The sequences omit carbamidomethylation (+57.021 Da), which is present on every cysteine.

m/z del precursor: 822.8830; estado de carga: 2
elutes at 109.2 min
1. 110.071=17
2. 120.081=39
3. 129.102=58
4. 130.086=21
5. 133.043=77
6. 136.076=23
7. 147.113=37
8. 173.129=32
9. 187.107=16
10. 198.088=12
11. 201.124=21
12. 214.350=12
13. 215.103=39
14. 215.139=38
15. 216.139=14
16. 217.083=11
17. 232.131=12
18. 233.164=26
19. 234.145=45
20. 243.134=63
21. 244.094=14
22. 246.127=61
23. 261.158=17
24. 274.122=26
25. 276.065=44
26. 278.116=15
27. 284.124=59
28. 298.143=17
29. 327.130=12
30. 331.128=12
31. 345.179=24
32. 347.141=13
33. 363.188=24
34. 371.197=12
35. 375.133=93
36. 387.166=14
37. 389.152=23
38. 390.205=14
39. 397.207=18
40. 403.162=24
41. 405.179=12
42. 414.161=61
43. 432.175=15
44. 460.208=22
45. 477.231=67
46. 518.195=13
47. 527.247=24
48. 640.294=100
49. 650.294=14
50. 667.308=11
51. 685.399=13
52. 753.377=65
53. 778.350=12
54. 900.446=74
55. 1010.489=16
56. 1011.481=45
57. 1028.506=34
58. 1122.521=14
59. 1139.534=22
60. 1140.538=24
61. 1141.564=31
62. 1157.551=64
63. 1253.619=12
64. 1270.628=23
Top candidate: VDCLEQFLYNESK
Assignment confidence: firm
Other possibilities: none
Mods: only the fixed ones | Theoretical neutral mass: 1643.7501 Da | Error: +0.8 ppm | Explained intensity: 76% | Backbone bonds with an ion: 11 of 12
Identified fragments:
1. 110.071=17 <unassigned>
2. 120.081=39 <immonium F>
3. 129.102=58 <y1-H2O>
4. 130.086=21 <y1-NH3>
5. 133.043=77 <immonium C(cam)>
6. 136.076=23 <immonium Y>
7. 147.113=37 <y1>
8. 173.129=32 <unassigned>
9. 187.107=16 <a2>
10. 198.088=12 <unassigned>
11. 201.124=21 <unassigned>
12. 214.350=12 <unassigned>
13. 215.103=39 <b2>
14. 215.139=38 <internal LE-CO>
15. 216.139=14 <unassigned>
16. 217.083=11 <internal ES>
17. 232.131=12 <unassigned>
18. 233.164=26 <internal FL-CO>
19. 234.145=45 <y2>
20. 243.134=63 <internal LE>
21. 244.094=14 <internal NE>
22. 246.127=61 <internal CL-CO>
23. 261.158=17 <internal FL>
24. 274.122=26 <internal CL>
25. 276.065=44 <internal DC>
26. 278.116=15 <internal YN>
27. 284.124=59 <unassigned>
28. 298.143=17 <unassigned>
29. 327.130=12 <unassigned>
30. 331.128=12 <internal NES>
31. 345.179=24 <y3-H2O>
32. 347.141=13 <a3>
33. 363.188=24 <y3>
34. 371.197=12 <unassigned>
35. 375.133=93 <b3>
36. 387.166=14 <internal EQF-H2O>
37. 389.152=23 <internal DCL>
38. 390.205=14 <unassigned>
39. 397.207=18 <unassigned>
40. 403.162=24 <internal CLE>
41. 405.179=12 <internal EQF>
42. 414.161=61 <unassigned>
43. 432.175=15 <unassigned>
44. 460.208=22 <y4-NH3>
45. 477.231=67 <y4>
46. 518.195=13 <internal DCLE>
47. 527.247=24 <unassigned>
48. 640.294=100 <y5>
49. 650.294=14 <unassigned>
50. 667.308=11 <unassigned>
51. 685.399=13 <unassigned>
52. 753.377=65 <y6>
53. 778.350=12 <unassigned>
54. 900.446=74 <y7>
55. 1010.489=16 <y8-H2O>
56. 1011.481=45 <y8-NH3>
57. 1028.506=34 <y8>
58. 1122.521=14 <unassigned>
59. 1139.534=22 <y9-H2O>
60. 1140.538=24 <y9-H2O+i>
61. 1141.564=31 <unassigned>
62. 1157.551=64 <y9>
63. 1253.619=12 <unassigned>
64. 1270.628=23 <y10>

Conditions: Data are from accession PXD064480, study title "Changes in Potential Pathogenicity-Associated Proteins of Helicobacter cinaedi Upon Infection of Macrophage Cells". The sample originates from Helicobacter cinaedi CCUG 18818 = ATCC BAA-847. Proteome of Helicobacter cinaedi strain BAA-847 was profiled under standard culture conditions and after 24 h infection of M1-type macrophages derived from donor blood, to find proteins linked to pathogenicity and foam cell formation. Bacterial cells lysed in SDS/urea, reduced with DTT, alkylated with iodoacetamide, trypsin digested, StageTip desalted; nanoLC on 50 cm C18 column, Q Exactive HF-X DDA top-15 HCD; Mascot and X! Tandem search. The sample: strain: ATCC BAA-847. Proteins were proteolysed with trypsin.